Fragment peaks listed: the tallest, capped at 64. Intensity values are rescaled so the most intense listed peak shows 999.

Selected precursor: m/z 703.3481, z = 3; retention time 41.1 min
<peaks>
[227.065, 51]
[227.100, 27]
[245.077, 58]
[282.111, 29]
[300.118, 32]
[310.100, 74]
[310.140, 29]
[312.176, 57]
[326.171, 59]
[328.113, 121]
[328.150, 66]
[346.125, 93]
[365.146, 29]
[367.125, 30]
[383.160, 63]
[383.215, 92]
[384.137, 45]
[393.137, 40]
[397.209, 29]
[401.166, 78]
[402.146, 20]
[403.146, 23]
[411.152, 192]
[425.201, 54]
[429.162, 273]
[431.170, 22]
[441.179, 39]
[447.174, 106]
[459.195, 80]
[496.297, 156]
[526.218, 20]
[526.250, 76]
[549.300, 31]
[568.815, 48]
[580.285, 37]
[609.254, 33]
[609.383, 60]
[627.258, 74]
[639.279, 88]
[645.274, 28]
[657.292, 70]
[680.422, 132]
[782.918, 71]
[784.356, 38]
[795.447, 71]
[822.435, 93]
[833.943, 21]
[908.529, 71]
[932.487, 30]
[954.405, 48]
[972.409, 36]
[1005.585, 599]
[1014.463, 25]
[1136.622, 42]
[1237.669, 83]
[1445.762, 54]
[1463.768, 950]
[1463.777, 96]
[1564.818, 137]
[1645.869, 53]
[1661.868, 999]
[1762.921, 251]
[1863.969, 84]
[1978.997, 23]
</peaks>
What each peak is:
227.065  b2-H2O
245.077  b2
310.140  int TPE-H2O
312.176  y2
326.171  int PLD
328.113  b3-H2O
328.150  int TPE
346.125  b3
383.215  y3
397.209  int TPTP
425.201  int PTPE
429.162  b4-H2O
447.174  b4
496.297  y4
526.218  b5-H2O
526.250  int PTPET
568.815  y10 2+
609.383  y5
627.258  b6-H2O
645.274  b6
657.292  int PTPETM
680.422  y6
782.918  y14 2+
795.447  y7
822.435  y15-H2O 2+
908.529  y8
932.487  y17 2+
954.405  b9-H2O
972.409  b9
1005.585  y9
1136.622  y10
1237.669  y11
1445.762  y13-H2O
1463.768  y13
1564.818  y14
1661.868  y15
1762.921  y16
1863.969  y17
1978.997  y18
Assignment: EDTTPTPETMPLDALIAHR
Match confidence: 99%
Modifications: none | Chemical formula: C90H146N24O32S | Mass error: -1.5 ppm | Matched intensity: 81% | Taxon: Caulobacter vibrioides | Precursor neutral mass: 2107.022 Da | Residues the ladder does not order: P7-E8, H18-R19

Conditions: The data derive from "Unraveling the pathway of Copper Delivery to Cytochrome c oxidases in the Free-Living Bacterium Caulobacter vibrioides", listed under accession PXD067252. Material from Caulobacter vibrioides NA1000 was analysed. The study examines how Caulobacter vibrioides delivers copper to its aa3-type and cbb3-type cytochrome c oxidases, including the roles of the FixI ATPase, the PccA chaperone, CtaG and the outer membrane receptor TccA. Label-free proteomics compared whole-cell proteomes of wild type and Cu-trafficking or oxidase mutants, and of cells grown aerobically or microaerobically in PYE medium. Sample conditions: strain: NA1000; material: whole cells. Protein digestion was performed with trypsin. Note that the instrument was timsTOF Pro.